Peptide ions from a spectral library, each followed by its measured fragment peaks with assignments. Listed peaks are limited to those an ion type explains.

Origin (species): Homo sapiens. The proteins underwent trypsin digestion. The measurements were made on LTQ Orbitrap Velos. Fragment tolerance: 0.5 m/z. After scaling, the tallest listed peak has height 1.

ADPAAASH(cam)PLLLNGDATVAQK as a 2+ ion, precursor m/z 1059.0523
346.16	0.019 (y3+)
617.34	0.049 (y6+)
732.33	0.016 (y7+)
750.36	0.033 (a8+)
760.32	0.046 (b8-H2O+)
778.30	0.093 (b8+)
789.38	0.027 (y8+)
811.03	0.036 (y15++)
846.56	0.035 (y16++)
882.06	0.036 (y17++)
903.43	0.043 (y9+)
904.41	0.019 (y9+ M+1)
957.26	0.104 (y19-H2O++)
966.15	1.000 (y19++)
1016.52	0.055 (y10+)
1017.64	0.035 (y10+ M+1)
1101.51	0.049 (b11+)
1102.50	0.017 (b11+ M+1)
1129.57	0.026 (y11+)
1214.60	0.052 (b12+)
1215.61	0.022 (b12+ M+1)
1328.63	0.029 (b13+)
1329.63	0.018 (b13+ M+1)
1339.69	0.241 (y13+)
1340.67	0.136 (y13+ M+1)
1385.65	0.017 (b14+)
1500.67	0.060 (b15+)
1501.68	0.029 (b15+ M+1)
1533.75	0.030 (y14+)
1620.75	0.022 (y15+)
1771.79	0.043 (b18+)
1772.81	0.033 (b18+ M+1)
1842.82	0.032 (b19+)
1843.84	0.019 (b19+ M+1)
Certainty: 90%

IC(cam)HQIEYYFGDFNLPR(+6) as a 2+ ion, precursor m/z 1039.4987
411.10	0.055 (b3+)
505.30	0.038 (y4+)
539.17	0.162 (b4+)
540.16	0.037 (b4+ M+1)
624.27	0.034 (a5+)
652.29	0.501 (y5+)
653.28	0.091 (y5+ M+1)
767.33	0.073 (y6+)
781.28	0.237 (b6+)
782.27	0.058 (b6+ M+1)
824.34	0.334 (y7+)
825.35	0.101 (y7+ M+1)
834.41	0.040 (y13++)
902.96	1.000 (y14++)
944.30	0.254 (b7+)
945.26	0.094 (b7+ M+1)
971.39	0.387 (y8+)
972.42	0.120 (y8+ M+1)
982.69	0.156 (y15++)
1079.33	0.037 (a8+)
1107.36	0.266 (b8+)
1108.36	0.126 (b8+ M+1)
1134.42	0.429 (y9+)
1135.42	0.151 (y9+ M+1)
1254.40	0.252 (b9+)
1255.40	0.103 (b9+ M+1)
1297.44	0.463 (y10+)
1298.41	0.205 (y10+ M+1)
1311.42	0.053 (b10+)
1426.47	0.772 (y11+ or b11+)
1539.52	0.373 (y12+)
1540.51	0.211 (y12+ M+1)
1573.50	0.046 (b12+)
1667.57	0.155 (y13+)
1668.56	0.091 (y13+ M+1)
1687.57	0.044 (b13+)
1688.43	0.051 (b13+ M+1)
1804.60	0.052 (y14+)
1805.62	0.035 (y14+ M+1)
Certainty: 99%

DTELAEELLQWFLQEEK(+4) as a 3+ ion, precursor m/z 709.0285
328.13	0.149 (b3-H2O+)
346.13	0.124 (b3+)
391.23	0.153 (y3-H2O+)
399.32	0.147 (y6++)
409.18	0.243 (y3+)
459.17	0.143 (b4+)
492.37	0.372 (y7++)
530.26	0.269 (b5+)
537.26	0.578 (y4+)
538.27	0.219 (y4+ M+1)
547.39	0.284 (y8-H2O++)
556.42	0.393 (y8++)
612.59	0.306 (y9++)
650.41	0.911 (y5+)
788.28	0.373 (b7+)
797.37	0.799 (y6+)
833.71	0.711 (y13++)
890.61	0.720 (y14++)
901.36	0.501 (b8+)
902.40	0.290 (b8+ M+1)
955.09	1.000 (y15++)
983.45	0.624 (y7+)
984.42	0.321 (y7+ M+1)
987.96	0.292 (b16++)
1014.36	0.427 (b9+)
1015.46	0.189 (b9+ M+1)
1111.45	0.298 (y8+)
1112.45	0.201 (y8+ M+1)
1142.45	0.288 (b10+)
1143.51	0.162 (b10+ M+1)
1328.50	0.215 (b11+)
1329.61	0.105 (b11+ M+1)
Certainty: 99%

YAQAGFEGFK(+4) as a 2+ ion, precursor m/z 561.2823
207.00	0.160 (a2+)
235.01	0.222 (b2+)
298.13	0.027 (y2+)
355.16	0.130 (y3+)
363.09	0.367 (b3+)
364.08	0.041 (b3+ M+1)
406.14	0.065 (a4+)
434.17	0.493 (b4+)
444.21	0.679 (y8++)
479.70	0.090 (y9++)
484.25	0.149 (y4+)
491.15	0.065 (b5+)
551.97	0.397 (parent-H2O++)
631.25	0.131 (y5+)
632.22	0.024 (y5+ M+1)
638.11	0.063 (b6+)
639.21	0.032 (b6+ M+1)
688.28	0.915 (y6+)
689.27	0.188 (y6+ M+1)
759.30	1.000 (y7+)
760.28	0.201 (y7+ M+1)
767.28	0.072 (b7+)
824.33	0.021 (b8+)
869.33	0.031 (y8-H2O+)
870.31	0.109 (y8-NH3+)
871.34	0.035 (y8-NH3+ M+1)
887.33	0.637 (y8+)
888.32	0.133 (y8+ M+1)
958.36	0.108 (y9+)
959.33	0.022 (y9+ M+1)
971.28	0.090 (b9+)
972.30	0.028 (b9+ M+1)
Certainty: 99%